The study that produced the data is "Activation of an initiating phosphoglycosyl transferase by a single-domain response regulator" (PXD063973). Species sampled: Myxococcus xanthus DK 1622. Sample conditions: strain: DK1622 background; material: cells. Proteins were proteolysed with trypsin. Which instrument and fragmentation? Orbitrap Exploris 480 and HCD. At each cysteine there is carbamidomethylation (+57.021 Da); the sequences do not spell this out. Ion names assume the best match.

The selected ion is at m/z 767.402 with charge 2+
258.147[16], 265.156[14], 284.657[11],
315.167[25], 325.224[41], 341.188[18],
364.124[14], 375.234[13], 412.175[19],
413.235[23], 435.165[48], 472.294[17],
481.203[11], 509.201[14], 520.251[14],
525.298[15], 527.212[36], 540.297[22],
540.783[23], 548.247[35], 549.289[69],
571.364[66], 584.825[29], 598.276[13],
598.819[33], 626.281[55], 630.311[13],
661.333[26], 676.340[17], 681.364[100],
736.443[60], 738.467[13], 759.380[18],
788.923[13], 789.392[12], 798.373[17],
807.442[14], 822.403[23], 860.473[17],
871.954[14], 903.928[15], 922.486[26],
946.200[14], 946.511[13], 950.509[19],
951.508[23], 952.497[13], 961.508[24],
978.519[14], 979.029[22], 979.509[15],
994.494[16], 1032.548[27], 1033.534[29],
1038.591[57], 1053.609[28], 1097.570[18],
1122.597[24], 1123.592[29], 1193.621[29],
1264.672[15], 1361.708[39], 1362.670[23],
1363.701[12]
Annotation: 265.156 y2, 736.443 y6, 1193.621 y11, 1264.672 y12, 1361.708 y13, 681.364 y13++, 341.188 b4, 798.373 b9, 994.494 b11, 1122.597 b12, 676.340 b14-NH3++, 325.224 int. PVK, 472.294 int. PVKF, 527.212 int. PAAGDD, 571.364 int. PVKFV, 1123.592 b12 M+1
Interpretation: TAPAAGDDVPVKFVF
Est. probability: 0.99
Modified residues: none
Elemental formula: C72H108N16O21
Theoretical neutral mass: 1532.7875 Da
Intensity explained: 34%
Bonds covered: 7 of 14
Protein: Alkaline phosphatase (MXAN_1389, Q1DCH7)
Species: Myxococcus xanthus